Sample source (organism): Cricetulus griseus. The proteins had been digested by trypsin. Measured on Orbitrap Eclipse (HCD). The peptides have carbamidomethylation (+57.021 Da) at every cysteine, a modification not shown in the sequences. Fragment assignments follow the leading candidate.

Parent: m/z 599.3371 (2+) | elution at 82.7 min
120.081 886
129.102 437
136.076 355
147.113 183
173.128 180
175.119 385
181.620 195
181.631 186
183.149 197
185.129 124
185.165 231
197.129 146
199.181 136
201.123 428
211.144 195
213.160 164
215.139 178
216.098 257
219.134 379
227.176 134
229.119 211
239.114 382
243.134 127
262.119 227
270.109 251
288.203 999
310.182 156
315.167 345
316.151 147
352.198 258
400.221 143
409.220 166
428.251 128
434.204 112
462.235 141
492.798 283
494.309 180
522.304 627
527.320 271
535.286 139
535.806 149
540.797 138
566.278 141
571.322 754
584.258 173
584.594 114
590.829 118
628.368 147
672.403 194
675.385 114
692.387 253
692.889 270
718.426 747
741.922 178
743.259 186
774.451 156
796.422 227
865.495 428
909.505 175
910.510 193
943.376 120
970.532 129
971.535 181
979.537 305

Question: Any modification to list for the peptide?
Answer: No reportable modification.

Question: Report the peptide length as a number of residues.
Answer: Residues: 11.

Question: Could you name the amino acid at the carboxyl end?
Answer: Valine (V).

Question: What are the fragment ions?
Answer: {"y2+ +TV": 219.134, "b2+ +TH": 239.114, "b3+ +L": 352.198, "b4+ +G": 409.220, "b5+ +L": 522.304, "b6++ +P": 310.182, "b7+ +V": 718.426, "b8+ +F": 865.495, "b9+ +N": 979.537, "b10++ +T": 540.797, "y2-H2O+": 201.123, "y3-H2O+": 315.167, "y3-NH3+": 316.151, "y4-H2O+": 462.235, "a5+": 494.309, "imm(F)": 120.081}

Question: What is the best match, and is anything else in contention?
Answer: THLGLPVFNTV (near certain)

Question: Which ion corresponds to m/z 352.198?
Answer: The peak at m/z 352.198 comes from b3+, that is, the first 3 residues (THL), charge 1+.

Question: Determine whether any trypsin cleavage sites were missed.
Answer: It has none.